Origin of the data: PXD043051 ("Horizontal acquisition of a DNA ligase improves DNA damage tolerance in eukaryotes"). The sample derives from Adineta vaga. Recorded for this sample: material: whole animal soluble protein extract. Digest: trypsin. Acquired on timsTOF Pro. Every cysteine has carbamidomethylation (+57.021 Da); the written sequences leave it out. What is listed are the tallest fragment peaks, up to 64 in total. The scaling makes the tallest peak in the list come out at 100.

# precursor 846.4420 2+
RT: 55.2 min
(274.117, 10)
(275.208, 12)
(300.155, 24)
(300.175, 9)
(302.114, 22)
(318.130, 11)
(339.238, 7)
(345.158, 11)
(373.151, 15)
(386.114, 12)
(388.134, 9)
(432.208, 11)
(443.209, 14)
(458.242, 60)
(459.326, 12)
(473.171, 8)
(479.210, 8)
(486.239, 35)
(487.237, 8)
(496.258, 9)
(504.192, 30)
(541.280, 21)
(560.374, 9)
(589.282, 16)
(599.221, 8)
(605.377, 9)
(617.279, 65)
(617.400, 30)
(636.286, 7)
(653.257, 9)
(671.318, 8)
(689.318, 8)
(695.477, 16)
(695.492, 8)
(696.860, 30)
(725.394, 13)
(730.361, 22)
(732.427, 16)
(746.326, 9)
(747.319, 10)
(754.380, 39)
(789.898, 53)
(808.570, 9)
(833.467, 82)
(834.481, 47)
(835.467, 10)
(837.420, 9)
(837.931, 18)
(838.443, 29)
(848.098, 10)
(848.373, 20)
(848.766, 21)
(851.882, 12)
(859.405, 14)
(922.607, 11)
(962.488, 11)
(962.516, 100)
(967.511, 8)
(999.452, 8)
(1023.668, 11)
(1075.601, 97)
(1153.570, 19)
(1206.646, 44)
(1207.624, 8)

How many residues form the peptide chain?
Residue count: 15.

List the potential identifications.
IADWMLETDGTALKK
Confidence: firm, 99%

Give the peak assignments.
  274.117 int(DW-CO)
  275.208 y2+
  300.155 b3+
  302.114 int(DW)
  318.130 int(WM)
  373.151 int(ADW)
  458.242 a4+
  459.326 y4+
  486.239 b4+
  504.192 int(ADWM)
  560.374 y5+
  589.282 a5+
  617.279 b5+
  617.400 y6+
  696.860 y12++
  730.361 b6+
  732.427 y7+
  754.380 y13++
  789.898 y14++
  833.467 y8+
  837.931 parent-NH3++
  859.405 b7+
  962.516 y9+
  1075.601 y10+
  1206.646 y11+

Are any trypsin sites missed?
Yes, 1; the enzyme did not cut after K14.